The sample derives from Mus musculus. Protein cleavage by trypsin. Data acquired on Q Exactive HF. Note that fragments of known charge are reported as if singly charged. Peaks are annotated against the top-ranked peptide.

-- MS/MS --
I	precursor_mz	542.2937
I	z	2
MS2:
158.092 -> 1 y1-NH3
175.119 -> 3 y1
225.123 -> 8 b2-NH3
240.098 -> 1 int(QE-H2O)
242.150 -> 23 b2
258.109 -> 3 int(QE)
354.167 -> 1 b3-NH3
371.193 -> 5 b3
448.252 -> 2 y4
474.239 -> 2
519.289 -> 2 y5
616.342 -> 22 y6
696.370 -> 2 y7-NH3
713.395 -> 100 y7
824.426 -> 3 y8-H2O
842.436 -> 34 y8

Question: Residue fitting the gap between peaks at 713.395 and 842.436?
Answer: That is a gap of 129.041, so it matches glutamate (E) (residue mass 129.043).

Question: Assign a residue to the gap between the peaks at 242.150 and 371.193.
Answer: With a residue mass of 129.043, glutamate (E) matches the gap of 129.043.

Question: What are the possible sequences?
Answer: LQEPPASSVR (0.99)

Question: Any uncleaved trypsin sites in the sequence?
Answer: No site was missed.